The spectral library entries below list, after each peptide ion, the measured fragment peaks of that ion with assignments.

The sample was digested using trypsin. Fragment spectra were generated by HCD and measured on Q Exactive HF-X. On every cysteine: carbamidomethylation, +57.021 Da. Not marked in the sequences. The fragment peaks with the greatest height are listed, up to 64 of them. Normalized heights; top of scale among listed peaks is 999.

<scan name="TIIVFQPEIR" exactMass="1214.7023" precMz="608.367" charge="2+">
<MZ>101.07 104.05 110.07 120.08 129.10 136.08 143.12 147.11 153.10 157.14 169.14 171.12 175.12 185.17 187.11 187.15 199.11 199.18 201.11 213.16 215.14 217.14 227.18 229.10 233.17 245.13 261.16 276.14 283.15 288.21 328.23 374.25 427.30 445.26 446.27 477.25 501.32 514.31 546.31 547.95 548.28 548.61 569.35 642.37 651.33 687.40 700.39 707.37 707.87 709.37 710.37 771.43 772.89 773.39 789.44 816.43 840.41 841.42 888.50 918.50 953.50 954.50 1001.59 1101.58</MZ>
<intensity>55 91 130 644 69 223 60 55 70 60 113 127 191 181 51 866 70 55 67 161 685 221 52 50 999 113 989 65 105 121 284 236 52 148 72 65 65 334 257 79 135 79 157 150 49 122 61 113 146 518 620 93 96 134 617 110 301 658 492 100 291 742 506 105</intensity>
<annotation>"immonium Q" "" "" "immonium F" "" "" "" "" "" "" "" "" "y1+" "" "" "a2+" "" "" "" "" "b2+" "" "" "" "" "" "" "" "" "y2+" "b3+" "" "b4+" "" "" "" "" "y4+" "" "" "" "" "" "y5+" "" "" "" "" "" "" "" "y6-H2O+" "" "" "y6+" "" "" "" "y7+" "" "" "" "y8+" ""</annotation>
</scan>
Confidence: secure, 99%